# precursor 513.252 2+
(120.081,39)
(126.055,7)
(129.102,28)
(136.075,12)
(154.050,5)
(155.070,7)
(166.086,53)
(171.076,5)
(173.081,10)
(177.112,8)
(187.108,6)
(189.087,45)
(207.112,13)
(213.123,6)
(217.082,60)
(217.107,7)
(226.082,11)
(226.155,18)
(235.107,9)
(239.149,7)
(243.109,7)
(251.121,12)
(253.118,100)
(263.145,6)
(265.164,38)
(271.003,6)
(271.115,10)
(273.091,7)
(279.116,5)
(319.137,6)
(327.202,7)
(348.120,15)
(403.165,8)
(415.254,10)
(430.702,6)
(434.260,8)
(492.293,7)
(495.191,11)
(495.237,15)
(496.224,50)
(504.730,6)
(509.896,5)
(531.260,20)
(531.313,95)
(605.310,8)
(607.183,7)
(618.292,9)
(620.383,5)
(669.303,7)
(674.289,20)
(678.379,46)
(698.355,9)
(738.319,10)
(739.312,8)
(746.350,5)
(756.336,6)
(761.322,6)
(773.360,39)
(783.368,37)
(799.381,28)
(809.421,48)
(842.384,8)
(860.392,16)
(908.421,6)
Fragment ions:
434.26,y4
531.31,y5 +P
678.38,y6 +F
809.42,y7 +M
217.08,b2 +SE
348.12,b3 +M
495.19,b4 +F
908.42,b8
187.11,y2-H2O
189.09,a2
327.20,int(PKT)
120.08,immonium F
Best hit: SEMFPKTSV
Confidence: 0.99
Molecular formula: C45H72N10O15S | Calculated monoisotopic mass: 1024.4899 Da | Matched intensity: 34% | Species: Homo sapiens | Observed mass: 1024.489 Da | Order not fixed by the main ion series: S1-E2, K6-S8

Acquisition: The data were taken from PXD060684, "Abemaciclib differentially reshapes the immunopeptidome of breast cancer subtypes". In terms of species, the sample is from Homo sapiens. Experimental condition: strain: CAMA-1; material: cell line; health: breast adenocarcinoma (HR+); treatment: abemaciclib. The peptides were analyzed without enzymatic digestion. Which instrument? LTQ FT.